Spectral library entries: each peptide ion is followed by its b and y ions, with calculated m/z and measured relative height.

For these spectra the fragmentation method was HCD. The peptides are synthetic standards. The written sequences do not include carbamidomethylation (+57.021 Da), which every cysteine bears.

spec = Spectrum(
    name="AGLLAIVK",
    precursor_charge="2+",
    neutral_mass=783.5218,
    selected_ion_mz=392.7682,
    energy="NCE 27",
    peaks=[(129.066,17,"b2+"),(147.113,22,"y1+"),(242.150,42,"b3+"),(246.181,63,"y2+"),(272.197,4,"y5++"),(328.739,6,"y6++"),(355.234,17,"b4+"),(359.265,23,"y3+"),(426.271,5,"b5+"),(430.302,86,"y4+"),(543.386,100,"y5+"),(656.471,18,"y6+"),(713.492,39,"y7+")]
)

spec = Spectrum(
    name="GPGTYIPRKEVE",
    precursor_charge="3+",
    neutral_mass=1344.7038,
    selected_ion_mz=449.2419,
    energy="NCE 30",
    peaks=[(148.060,13,"y1+"),(155.081,23,"b2+"),(212.103,6,"b3+"),(247.129,3,"y2+"),(379.214,7,"y6++"),(435.756,6,"y7++"),(517.287,11,"y8++"),(567.811,14,"y9++"),(596.322,100,"y10++"),(644.848,3,"y11++"),(757.420,55,"y6+"),(870.504,8,"y7+"),(1033.568,5,"y8+")]
)

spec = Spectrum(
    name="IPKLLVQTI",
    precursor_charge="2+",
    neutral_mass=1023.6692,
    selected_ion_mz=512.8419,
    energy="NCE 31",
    peaks=[(132.102,49,"y1+"),(211.144,18,"b2+"),(233.150,100,"y2+"),(339.239,20,"b3+"),(361.208,14,"y3+"),(447.295,31,"b8++"),(452.323,35,"b4+"),(456.300,24,"y8++"),(565.407,22,"b5+"),(664.476,41,"b6+"),(792.534,49,"b7+"),(911.592,47,"y8+")]
)

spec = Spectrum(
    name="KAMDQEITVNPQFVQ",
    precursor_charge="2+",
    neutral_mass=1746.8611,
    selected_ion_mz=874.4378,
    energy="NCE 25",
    peaks=[(147.076,51,"y1+"),(246.145,60,"y2+"),(331.180,2,"b3+"),(393.213,23,"y3+"),(446.207,6,"b4+"),(508.758,1,"b9++"),(521.272,3,"y4+"),(565.779,11,"b10++"),(574.265,5,"b5+"),(614.306,11,"b11++"),(618.325,96,"y5+"),(678.335,43,"b12++"),(703.308,11,"b6+"),(732.367,51,"y6+"),(751.869,97,"b13++"),(801.403,24,"b14++"),(816.392,54,"b7+"),(831.436,4,"y7+"),(917.440,16,"b8+"),(932.484,11,"y8+"),(1016.508,77,"b9+"),(1045.568,3,"y9+"),(1130.551,100,"b10+"),(1355.662,17,"b12+"),(1502.731,11,"b13+"),(1601.799,2,"b14+")]
)

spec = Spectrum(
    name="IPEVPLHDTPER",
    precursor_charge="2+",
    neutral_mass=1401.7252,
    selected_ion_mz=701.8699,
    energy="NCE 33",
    peaks=[(175.119,8,"y1+"),(211.144,13,"b2+"),(340.187,33,"b3+"),(377.678,14,"y6++"),(401.214,6,"y3+"),(434.220,3,"y7++"),(439.255,13,"b4+"),(482.746,34,"y8++"),(502.262,26,"y4+"),(532.280,20,"y9++"),(536.308,3,"b5+"),(596.801,2,"y10++"),(617.289,11,"y5+"),(645.328,51,"y11++"),(754.348,13,"y6+"),(867.432,6,"y7+"),(901.478,2,"b8+"),(964.485,100,"y8+"),(1063.553,8,"y9+"),(1192.596,11,"y10+"),(1289.648,5,"y11+")]
)

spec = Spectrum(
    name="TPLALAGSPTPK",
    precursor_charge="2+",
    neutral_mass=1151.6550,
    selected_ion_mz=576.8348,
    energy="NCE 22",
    peaks=[(147.113,5,"y1+"),(199.108,21,"b2+"),(244.166,28,"y2+"),(312.192,36,"b3+"),(345.213,1,"y3+"),(383.229,69,"b4+"),(385.724,4,"y8++"),(442.266,13,"y4+"),(477.785,23,"y10++"),(496.313,53,"b5+"),(526.311,49,"y11++"),(529.298,17,"y5+"),(567.350,59,"b6+"),(586.320,100,"y6+"),(624.372,12,"b7+"),(657.357,98,"y7+"),(711.404,9,"b8+"),(770.441,81,"y8+"),(841.478,54,"y9+"),(909.504,18,"b10+"),(954.562,30,"y10+"),(1051.615,1,"y11+")]
)

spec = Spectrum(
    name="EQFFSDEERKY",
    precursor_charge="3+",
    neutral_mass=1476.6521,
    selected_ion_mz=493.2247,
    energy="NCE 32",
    peaks=[(182.081,9,"y1+"),(233.642,2,"y3++"),(258.108,8,"b2+"),(298.164,2,"y4++"),(310.176,4,"y2+"),(362.685,12,"y5++"),(405.177,1,"b3+"),(420.198,19,"y6++"),(463.714,100,"y7++"),(466.277,14,"y3+"),(537.249,79,"y8++"),(595.320,25,"y4+"),(610.783,33,"y9++"),(724.362,34,"y5+"),(839.389,41,"y6+"),(926.421,96,"y7+"),(1073.490,14,"y8+")]
)

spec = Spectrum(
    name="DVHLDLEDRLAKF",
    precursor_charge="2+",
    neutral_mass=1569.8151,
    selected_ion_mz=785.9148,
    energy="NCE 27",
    peaks=[(166.086,3,"y1+"),(294.181,20,"y2+"),(352.162,74,"b3+"),(365.218,6,"y3+"),(465.246,26,"b4+"),(478.302,4,"y4+"),(547.267,4,"b9++"),(580.273,21,"b5+"),(603.809,6,"b10++"),(634.404,13,"y5+"),(639.328,26,"b11++"),(678.867,100,"y11++"),(693.357,8,"b6+"),(703.375,94,"b12++"),(728.401,33,"y12++"),(749.430,9,"y6+"),(822.399,9,"b7+"),(878.473,11,"y7+"),(937.426,10,"b8+"),(991.557,22,"y8+"),(1093.527,3,"b9+"),(1106.584,49,"y9+"),(1206.611,4,"b10+"),(1219.668,38,"y10+"),(1277.648,18,"b11+"),(1356.727,3,"y11+")]
)

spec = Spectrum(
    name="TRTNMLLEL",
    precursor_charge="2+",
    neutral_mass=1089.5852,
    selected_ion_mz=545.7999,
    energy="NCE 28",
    peaks=[(132.102,20,"y1+"),(261.145,12,"y2+"),(302.647,3,"b5++"),(359.189,12,"b6++"),(374.229,6,"y3+"),(415.731,6,"b7++"),(473.247,3,"b4+"),(480.253,2,"b8++"),(604.287,35,"b5+"),(717.371,81,"b6+"),(830.455,100,"b7+"),(959.498,51,"b8+")]
)

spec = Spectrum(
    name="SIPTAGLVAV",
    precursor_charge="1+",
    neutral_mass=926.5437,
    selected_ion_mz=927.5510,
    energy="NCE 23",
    peaks=[(458.297,2,"y5+"),(470.261,4,"b5+"),(527.282,8,"b6+"),(529.334,5,"y6+"),(640.366,30,"b7+"),(727.435,100,"y8+"),(739.435,51,"b8+"),(810.472,24,"b9+")]
)

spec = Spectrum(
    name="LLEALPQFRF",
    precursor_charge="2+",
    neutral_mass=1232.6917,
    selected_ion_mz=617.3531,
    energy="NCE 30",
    peaks=[(166.086,18,"y1+"),(227.175,30,"b2+"),(322.187,2,"y2+"),(347.687,9,"y5++"),(356.218,10,"b3+"),(427.255,25,"b4+"),(469.256,3,"y3+"),(504.269,3,"y8++"),(540.339,4,"b5+"),(560.811,2,"y9++"),(694.367,100,"y5+"),(807.451,17,"y6+"),(878.488,21,"y7+"),(1007.531,43,"y8+"),(1068.620,4,"b9+"),(1120.615,7,"y9+")]
)

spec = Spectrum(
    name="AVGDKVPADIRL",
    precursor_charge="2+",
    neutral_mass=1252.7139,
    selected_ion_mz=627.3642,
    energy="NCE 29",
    peaks=[(132.102,1,"y1+"),(171.113,12,"b2+"),(228.134,4,"b3+"),(288.203,13,"y2+"),(342.706,2,"y6++"),(343.161,11,"b4+"),(401.287,80,"y3+"),(456.287,3,"y8++"),(471.256,14,"b5+"),(516.314,1,"y4+"),(542.311,17,"y10++"),(561.817,3,"b11++"),(570.325,48,"b6+"),(587.351,1,"y5+"),(591.846,4,"y11++"),(667.377,3,"b7+"),(684.404,100,"y6+"),(783.472,22,"y7+"),(853.441,18,"b9+"),(911.567,6,"y8+"),(1026.594,2,"y9+"),(1083.616,10,"y10+")]
)